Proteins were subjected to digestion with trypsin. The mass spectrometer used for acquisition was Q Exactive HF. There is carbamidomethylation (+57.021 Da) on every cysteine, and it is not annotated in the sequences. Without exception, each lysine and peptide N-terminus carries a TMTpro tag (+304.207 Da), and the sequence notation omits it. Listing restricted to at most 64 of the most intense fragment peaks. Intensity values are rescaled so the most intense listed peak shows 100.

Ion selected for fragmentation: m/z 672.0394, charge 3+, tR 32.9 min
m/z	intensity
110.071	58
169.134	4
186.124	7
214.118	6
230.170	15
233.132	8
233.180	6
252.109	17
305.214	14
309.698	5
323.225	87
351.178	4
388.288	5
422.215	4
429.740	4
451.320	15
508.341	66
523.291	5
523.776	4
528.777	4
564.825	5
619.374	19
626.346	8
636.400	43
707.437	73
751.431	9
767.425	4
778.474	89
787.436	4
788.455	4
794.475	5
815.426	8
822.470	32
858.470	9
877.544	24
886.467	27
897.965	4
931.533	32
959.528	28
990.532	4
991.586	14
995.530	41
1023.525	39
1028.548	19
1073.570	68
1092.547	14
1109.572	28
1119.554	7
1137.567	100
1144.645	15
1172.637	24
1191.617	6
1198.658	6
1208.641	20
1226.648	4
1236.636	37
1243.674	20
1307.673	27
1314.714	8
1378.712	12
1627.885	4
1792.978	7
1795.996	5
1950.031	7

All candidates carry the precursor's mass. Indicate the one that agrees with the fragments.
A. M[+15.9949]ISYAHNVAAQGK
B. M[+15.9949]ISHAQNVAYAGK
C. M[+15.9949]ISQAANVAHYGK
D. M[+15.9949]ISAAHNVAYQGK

A fits best.

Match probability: 0.99
Annotated peaks: b7 = 1137.567 | y5 = 778.474 | y4 = 707.437 | b7-CH4SO = 1073.570 | y2 = 508.341 | immonium H = 110.071 | y3 = 636.400 | a6 = 995.530 | b6 = 1023.525 | b8 = 1236.636 | b5-CH4SO = 822.470 | b6-CH4SO = 959.528 | a7 = 1109.572 | b9 = 1307.673 | b5 = 886.467 | b8-CH4SO = 1172.637 | y6 = 877.544 | a8 = 1208.641 | b9-CH4SO = 1243.674 | y3-NH3 = 619.374 | internal HN = 252.109 | y1 = 451.320 | y7 = 991.586 | cleaved tag = 305.214 | b10 = 1378.712 | b4-CH4SO = 751.431 | a5 = 858.470 | b4 = 815.426 | b10-CH4SO = 1314.714 | b7-H2O = 1119.554 | internal NV-CO = 186.124 | internal NV = 214.118 | y8++ = 564.825 | internal AHNV = 422.215 | a4 = 787.436 | internal HNV = 351.178